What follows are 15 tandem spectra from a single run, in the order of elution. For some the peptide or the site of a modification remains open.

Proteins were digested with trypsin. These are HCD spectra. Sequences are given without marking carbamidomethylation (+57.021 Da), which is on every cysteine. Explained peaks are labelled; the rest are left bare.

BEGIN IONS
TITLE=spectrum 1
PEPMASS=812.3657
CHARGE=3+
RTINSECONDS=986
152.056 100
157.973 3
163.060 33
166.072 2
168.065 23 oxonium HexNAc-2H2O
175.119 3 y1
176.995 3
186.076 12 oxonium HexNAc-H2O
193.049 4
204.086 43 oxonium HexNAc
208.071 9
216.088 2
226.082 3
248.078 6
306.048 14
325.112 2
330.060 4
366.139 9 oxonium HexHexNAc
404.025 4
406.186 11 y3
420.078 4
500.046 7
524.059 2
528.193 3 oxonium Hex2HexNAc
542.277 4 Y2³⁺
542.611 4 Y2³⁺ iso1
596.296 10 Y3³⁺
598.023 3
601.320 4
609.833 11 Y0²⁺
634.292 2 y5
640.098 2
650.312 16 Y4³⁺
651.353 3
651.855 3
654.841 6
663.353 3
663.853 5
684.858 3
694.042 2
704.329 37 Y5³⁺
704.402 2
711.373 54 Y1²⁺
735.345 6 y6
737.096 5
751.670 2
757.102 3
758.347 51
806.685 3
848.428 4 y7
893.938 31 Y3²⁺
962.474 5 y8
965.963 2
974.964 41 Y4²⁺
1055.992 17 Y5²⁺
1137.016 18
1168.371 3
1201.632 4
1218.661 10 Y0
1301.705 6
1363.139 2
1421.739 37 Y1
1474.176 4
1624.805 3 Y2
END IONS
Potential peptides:
1) KKN(+1216.42)ITLDCAR (prob. 90%)
Modifications: an N-glycan of composition HexNAc2Hex5 on N3; Formula: C96H167N19O51S; Mass error: -1.1 ppm; Share of listed intensity explained: 53%; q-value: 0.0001

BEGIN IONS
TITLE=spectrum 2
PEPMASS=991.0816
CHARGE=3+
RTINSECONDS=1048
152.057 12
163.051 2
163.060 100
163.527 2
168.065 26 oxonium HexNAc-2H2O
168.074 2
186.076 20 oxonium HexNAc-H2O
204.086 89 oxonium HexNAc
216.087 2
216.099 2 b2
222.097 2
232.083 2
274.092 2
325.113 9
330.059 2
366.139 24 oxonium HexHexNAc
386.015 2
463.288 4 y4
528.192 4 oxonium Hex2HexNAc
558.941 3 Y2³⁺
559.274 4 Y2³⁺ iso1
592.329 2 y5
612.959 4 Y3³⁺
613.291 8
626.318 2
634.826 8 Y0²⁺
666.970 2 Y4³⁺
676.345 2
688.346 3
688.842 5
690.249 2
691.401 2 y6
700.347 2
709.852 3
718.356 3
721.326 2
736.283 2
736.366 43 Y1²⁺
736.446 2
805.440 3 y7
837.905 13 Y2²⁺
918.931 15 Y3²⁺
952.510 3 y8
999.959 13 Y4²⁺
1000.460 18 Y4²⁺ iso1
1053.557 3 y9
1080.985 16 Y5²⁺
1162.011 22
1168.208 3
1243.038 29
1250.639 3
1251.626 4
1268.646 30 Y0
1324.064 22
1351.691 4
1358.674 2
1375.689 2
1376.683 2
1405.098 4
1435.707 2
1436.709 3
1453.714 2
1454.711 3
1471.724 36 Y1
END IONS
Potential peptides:
1) NTTFNVESTKK, glycosylated (about 1703 Da of glycan, composition uncertain) (prob. 90%)

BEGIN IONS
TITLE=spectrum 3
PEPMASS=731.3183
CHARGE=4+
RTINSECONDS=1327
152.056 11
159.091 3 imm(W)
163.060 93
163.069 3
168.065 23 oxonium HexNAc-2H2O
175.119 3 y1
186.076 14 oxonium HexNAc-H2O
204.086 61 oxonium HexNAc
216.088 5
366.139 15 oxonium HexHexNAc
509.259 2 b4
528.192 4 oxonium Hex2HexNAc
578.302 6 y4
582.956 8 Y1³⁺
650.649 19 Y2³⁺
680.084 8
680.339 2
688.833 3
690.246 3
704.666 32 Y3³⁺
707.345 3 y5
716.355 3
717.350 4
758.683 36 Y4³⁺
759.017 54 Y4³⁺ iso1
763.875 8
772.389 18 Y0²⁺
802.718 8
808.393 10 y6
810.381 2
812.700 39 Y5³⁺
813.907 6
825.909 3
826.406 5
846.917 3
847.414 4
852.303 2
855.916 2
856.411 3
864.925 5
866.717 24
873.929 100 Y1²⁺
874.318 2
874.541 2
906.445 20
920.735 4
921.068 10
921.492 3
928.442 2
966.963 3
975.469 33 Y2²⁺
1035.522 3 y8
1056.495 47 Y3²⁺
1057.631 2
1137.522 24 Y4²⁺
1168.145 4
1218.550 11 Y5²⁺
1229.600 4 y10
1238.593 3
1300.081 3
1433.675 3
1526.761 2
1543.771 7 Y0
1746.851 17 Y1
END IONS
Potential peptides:
1) KWGHN(+1378.48)ITEFQQR (prob. 90%)
Modifications: an N-glycan of composition HexNAc2Hex6 on N5; Formula: C121H188N24O59; Mass error: -0.3 ppm; Share of listed intensity explained: 69%; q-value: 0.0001

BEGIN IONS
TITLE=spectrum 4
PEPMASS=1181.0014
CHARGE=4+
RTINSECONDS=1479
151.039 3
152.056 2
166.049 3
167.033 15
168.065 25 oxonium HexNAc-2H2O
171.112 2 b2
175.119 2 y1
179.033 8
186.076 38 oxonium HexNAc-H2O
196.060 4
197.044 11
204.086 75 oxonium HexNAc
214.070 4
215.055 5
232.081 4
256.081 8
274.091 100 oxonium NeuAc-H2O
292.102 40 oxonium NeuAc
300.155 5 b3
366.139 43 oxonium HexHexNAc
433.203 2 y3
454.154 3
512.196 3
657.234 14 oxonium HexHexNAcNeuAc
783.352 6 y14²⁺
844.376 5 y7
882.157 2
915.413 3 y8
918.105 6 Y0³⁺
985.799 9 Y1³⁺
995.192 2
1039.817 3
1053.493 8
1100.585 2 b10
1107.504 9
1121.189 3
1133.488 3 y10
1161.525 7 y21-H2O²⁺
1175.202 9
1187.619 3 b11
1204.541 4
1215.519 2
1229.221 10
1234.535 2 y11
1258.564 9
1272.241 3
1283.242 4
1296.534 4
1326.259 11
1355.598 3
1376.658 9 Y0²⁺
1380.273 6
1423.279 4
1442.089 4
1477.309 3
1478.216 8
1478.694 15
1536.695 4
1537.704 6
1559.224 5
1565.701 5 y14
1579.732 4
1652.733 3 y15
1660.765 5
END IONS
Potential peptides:
1) IGEIKEETTVSPPHTSMAPAQDEER and O-linked sugar of composition HexNAc3Hex3NeuAc3 (+1968.683 Da), position not fixed by the fragments (prob. 90%)

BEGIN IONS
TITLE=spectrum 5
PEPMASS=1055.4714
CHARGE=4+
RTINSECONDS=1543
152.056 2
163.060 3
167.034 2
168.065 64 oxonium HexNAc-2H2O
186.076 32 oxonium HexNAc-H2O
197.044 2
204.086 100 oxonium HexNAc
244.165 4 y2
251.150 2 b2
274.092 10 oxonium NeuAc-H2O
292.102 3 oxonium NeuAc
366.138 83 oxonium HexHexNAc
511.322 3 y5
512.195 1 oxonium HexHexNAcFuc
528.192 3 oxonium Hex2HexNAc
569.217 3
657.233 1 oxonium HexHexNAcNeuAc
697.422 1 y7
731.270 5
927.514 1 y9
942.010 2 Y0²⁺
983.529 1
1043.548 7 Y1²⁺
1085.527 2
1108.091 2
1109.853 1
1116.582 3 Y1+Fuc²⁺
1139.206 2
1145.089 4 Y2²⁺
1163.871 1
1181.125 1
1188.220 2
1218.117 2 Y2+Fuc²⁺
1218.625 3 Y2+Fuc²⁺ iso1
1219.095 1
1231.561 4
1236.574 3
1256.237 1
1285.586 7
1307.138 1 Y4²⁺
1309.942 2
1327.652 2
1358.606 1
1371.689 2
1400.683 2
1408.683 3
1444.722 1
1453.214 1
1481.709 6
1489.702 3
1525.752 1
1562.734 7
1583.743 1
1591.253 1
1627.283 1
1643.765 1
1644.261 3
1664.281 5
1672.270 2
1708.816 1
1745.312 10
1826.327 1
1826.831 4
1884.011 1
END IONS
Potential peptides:
1) LHINHNNLTESVGPLPK carrying about 2335 Da of N-glycan of unsettled composition, taking the precursor as the M+1 isotope peak (prob. 90%)

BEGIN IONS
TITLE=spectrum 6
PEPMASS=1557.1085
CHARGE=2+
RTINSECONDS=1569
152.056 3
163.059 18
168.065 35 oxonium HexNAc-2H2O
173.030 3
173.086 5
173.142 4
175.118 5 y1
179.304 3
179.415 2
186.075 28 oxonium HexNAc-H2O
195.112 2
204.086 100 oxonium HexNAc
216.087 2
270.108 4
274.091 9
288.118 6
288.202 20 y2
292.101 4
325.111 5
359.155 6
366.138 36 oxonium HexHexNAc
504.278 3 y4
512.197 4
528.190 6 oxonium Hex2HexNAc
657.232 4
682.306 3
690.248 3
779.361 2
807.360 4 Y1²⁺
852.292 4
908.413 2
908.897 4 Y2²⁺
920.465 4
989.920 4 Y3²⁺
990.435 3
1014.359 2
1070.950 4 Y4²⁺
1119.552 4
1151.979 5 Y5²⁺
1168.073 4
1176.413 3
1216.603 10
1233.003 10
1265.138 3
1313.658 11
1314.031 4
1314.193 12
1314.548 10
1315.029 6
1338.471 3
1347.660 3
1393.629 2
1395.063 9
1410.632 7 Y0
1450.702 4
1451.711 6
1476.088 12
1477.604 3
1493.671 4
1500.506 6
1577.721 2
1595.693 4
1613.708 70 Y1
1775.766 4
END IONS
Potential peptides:
1) MSVCTDNVTDLR with an N-glycan of about 1703 Da, composition not settled (prob. 90%)

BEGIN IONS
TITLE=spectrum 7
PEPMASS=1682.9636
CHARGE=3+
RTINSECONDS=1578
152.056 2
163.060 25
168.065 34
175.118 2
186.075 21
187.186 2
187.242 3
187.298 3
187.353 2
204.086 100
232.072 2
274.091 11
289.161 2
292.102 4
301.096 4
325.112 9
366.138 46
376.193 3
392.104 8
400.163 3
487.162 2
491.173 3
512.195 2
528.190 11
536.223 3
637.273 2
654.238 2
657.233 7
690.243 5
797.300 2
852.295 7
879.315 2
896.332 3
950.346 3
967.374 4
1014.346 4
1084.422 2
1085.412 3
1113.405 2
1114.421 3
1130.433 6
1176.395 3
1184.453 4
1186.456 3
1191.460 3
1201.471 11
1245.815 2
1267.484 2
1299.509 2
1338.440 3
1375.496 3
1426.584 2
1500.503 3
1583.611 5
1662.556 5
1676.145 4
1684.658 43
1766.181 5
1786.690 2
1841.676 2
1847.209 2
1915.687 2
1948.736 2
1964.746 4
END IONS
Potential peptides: not identified

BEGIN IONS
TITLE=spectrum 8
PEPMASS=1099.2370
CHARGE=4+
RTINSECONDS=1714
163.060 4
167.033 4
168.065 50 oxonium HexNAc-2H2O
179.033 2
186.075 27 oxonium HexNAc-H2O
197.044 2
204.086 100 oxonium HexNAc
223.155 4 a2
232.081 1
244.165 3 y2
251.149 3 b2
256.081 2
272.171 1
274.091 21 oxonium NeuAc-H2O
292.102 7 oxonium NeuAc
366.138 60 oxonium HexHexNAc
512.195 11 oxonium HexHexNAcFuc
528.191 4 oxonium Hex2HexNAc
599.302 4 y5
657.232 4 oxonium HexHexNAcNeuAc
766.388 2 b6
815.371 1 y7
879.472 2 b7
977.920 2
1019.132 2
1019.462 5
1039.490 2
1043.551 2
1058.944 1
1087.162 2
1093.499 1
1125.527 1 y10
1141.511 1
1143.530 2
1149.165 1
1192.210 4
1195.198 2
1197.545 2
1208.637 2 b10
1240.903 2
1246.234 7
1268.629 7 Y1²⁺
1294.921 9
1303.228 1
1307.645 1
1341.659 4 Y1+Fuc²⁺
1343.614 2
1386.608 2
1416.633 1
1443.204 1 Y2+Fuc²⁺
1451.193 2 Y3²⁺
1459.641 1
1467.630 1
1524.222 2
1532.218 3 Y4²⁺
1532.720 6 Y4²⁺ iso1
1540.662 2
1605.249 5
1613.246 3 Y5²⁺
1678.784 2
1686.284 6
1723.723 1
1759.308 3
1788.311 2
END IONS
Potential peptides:
1) HIWSLEISNKPN(+2059.73)VSEPEEPK with an M+1 precursor (prob. 90%)
Modifications: an N-glycan of composition HexNAc4Hex5Fuc1NeuAc1 on N12; Formula: C183H290N32O91; Share of listed intensity explained: 77%; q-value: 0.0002

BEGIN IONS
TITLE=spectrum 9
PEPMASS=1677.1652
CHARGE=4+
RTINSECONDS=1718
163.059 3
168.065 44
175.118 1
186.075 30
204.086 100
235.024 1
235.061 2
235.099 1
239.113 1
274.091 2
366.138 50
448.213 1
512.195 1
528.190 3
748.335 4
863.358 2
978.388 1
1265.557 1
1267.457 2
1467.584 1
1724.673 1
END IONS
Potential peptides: none found

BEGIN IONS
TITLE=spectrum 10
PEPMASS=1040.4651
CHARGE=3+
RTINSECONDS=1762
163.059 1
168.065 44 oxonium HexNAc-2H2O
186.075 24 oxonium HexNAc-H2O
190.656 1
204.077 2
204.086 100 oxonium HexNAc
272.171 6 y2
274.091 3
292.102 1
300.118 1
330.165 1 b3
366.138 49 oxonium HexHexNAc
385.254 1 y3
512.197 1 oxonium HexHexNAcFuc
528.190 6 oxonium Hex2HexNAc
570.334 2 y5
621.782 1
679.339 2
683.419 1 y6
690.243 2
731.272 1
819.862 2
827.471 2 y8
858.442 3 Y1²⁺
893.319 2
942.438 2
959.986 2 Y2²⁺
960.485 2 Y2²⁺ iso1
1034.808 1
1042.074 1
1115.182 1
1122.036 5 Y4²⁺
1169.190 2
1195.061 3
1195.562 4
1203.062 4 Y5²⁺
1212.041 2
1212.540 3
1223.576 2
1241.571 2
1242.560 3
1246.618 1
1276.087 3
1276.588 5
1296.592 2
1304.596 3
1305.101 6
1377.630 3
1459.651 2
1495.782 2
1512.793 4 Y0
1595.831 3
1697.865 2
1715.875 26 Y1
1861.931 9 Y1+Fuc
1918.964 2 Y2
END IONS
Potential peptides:
1) ITDIENGSLANIPR, glycosylated (about 1607 Da of glycan, composition uncertain) (prob. 90%)

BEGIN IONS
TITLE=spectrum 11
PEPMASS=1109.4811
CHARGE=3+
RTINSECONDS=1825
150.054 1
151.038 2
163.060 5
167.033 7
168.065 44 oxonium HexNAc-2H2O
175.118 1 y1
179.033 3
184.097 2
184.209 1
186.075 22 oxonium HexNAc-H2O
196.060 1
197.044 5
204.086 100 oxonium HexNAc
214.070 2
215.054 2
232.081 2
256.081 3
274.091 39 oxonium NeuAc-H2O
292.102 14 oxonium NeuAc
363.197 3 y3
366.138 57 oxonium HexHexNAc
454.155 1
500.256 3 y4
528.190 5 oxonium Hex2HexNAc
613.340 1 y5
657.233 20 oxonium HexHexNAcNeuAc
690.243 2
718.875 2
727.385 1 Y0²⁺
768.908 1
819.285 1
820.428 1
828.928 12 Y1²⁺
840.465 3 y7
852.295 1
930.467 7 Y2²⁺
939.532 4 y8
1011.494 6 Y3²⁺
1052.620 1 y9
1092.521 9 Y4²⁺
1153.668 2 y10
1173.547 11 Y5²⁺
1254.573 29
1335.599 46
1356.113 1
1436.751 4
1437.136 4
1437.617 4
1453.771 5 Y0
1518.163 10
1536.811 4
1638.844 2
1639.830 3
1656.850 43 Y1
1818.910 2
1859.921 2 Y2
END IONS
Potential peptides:
1) GN(+1872.65)ETIVNLIHSTR (prob. 90%)
Modifications: an N-glycan of composition HexNAc3Hex6NeuAc1 on N2; Formula: C132H220N24O74; Mass error: +0.8 ppm; Share of listed intensity explained: 73%; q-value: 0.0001

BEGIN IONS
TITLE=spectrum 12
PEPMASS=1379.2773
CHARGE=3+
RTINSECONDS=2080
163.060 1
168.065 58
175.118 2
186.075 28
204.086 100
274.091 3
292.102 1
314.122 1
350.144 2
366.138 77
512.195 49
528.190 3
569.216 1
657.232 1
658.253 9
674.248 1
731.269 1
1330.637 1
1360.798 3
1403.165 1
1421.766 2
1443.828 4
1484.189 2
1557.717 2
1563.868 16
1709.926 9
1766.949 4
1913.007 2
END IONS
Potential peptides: unknown

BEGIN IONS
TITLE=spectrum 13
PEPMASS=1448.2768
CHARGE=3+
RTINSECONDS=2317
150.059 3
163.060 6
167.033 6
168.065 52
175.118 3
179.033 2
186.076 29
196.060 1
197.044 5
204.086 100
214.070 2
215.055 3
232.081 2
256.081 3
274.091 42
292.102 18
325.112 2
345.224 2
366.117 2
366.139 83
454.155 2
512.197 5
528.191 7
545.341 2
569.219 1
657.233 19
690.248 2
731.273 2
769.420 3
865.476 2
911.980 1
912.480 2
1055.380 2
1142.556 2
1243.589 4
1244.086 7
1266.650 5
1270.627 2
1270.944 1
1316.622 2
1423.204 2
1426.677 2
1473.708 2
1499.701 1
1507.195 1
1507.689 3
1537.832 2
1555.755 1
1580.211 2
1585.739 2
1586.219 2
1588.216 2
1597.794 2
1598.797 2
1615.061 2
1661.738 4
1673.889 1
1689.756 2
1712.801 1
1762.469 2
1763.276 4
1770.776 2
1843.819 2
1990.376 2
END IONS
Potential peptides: no confident match

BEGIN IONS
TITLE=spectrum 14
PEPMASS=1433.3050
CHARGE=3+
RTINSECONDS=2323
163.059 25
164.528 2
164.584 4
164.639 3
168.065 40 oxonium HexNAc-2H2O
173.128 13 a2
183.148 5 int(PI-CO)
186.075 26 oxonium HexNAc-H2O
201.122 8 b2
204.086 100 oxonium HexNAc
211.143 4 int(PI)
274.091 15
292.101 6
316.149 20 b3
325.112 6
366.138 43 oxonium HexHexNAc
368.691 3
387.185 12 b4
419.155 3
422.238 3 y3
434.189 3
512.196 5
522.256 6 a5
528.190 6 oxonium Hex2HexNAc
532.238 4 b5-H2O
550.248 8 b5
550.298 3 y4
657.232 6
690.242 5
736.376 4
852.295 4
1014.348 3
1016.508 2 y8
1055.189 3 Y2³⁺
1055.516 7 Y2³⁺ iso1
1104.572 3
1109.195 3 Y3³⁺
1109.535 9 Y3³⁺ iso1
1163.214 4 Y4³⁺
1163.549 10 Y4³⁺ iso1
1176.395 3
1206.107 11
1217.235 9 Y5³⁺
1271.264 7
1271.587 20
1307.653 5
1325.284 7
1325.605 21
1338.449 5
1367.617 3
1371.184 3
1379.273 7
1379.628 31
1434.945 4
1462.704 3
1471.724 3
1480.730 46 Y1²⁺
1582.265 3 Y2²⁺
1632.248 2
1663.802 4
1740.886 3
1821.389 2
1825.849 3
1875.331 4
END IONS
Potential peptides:
1) SLDAYPILNQAQALENHTEVQFQK carrying about 1541 Da of N-glycan of unsettled composition (prob. 90%)

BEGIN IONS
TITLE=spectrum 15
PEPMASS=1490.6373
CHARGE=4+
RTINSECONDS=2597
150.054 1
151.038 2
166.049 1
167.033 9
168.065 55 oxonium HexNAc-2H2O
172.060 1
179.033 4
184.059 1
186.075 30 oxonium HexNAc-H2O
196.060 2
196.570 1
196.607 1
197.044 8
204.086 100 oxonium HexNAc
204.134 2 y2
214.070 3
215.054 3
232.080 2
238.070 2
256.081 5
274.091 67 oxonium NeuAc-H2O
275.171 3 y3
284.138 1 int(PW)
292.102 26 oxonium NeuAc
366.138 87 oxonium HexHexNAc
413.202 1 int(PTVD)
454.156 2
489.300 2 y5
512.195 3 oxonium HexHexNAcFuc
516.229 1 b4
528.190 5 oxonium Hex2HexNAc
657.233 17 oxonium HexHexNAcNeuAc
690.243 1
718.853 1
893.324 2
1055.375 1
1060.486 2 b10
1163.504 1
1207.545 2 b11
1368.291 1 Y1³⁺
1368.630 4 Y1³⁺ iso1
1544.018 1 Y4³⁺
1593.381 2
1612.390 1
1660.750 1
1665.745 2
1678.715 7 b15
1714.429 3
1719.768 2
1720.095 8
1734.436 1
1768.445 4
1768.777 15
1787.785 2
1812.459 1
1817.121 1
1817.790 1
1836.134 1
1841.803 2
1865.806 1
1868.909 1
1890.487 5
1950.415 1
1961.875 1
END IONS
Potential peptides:
1) KEEEPSSSSVFNQNDPWAPTVDFSDFINN(+2059.73)ETIAGK (prob. 90%)
Modifications: an N-glycan of composition HexNAc4Hex5Fuc1NeuAc1 on N29; Formula: C250H380N48O119; Mass error: +0.7 ppm; Share of listed intensity explained: 78%; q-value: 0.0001